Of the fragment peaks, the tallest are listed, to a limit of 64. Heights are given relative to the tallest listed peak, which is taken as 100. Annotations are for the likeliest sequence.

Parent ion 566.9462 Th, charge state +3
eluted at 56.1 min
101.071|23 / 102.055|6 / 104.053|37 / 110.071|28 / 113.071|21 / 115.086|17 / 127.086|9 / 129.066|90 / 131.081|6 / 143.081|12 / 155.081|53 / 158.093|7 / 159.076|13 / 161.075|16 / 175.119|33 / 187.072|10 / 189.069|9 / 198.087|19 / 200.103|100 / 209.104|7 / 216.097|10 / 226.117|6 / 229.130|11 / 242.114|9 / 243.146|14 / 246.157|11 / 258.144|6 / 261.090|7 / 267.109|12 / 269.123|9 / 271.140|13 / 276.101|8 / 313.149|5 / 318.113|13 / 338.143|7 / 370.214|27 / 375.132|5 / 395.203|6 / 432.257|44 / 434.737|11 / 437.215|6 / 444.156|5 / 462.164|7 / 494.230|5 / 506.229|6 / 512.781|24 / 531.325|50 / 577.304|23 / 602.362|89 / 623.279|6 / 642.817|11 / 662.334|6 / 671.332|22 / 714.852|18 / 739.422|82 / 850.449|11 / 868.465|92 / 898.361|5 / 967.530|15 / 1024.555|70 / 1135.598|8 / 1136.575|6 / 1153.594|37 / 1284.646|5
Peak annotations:
175.119	y1 +R
246.157	y2 +A
432.257	y4 +SV
531.325	y5 +V
602.362	y6 +A
739.422	y7 +H
370.214	y7²⁺
868.465	y8 +E
434.737	y8²⁺
967.530	y9 +V
1024.555	y10 +G
512.781	y10²⁺
1153.594	y11 +E
577.304	y11²⁺
1284.646	y12 +M
642.817	y12²⁺
671.332	y13²⁺ +G
714.852	y14²⁺ +S
129.066	b2 +AG
200.103	b3 +A
271.140	b4 +A
158.093	y1-NH3
229.130	y2-NH3
850.449	y8-H2O
1136.575	y11-NH3
662.334	y13-H2O²⁺
101.071	a2
243.146	a4
115.086	internal AA-CO
131.081	internal AS-CO
143.081	internal AA
159.076	internal AS
161.075	internal GM-CO
187.072	internal EG
189.069	internal GM
198.087	internal ASG-H2O
209.104	internal HA
216.097	internal ASG
258.144	internal AVS
261.090	internal ME
267.109	internal EH
276.101	internal SGM
318.113	internal GME
375.132	internal GMEG
395.203	internal HAVS
437.215	internal VEHA
102.055	Imm-E
104.053	Imm-M
110.071	Imm-H
Proposed peptide: AGAASGMEGVEHAVSVAR (0.99)
Mods: none | Chemical formula: C69H115N23O25S | Calculated mass: 1697.8155 Da | Mass error: +0.7 ppm | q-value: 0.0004 | Source protein: Plant-type L-asparaginase (JK351_04110, A0A8T5BZ86) | Protein positions: 80-97 | Order not fixed by the main ion series: A1-G2, S15-V16

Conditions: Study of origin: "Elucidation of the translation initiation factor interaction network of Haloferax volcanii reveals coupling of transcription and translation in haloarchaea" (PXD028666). Sample species: Haloferax volcanii. Experimental condition: material: cytoplasmic extract, nickel affinity eluate; extract: His6-tag co-affinity isolation, tryptic digest. For digestion, trypsin was used. These are HCD spectra acquired on LTQ Orbitrap Velos.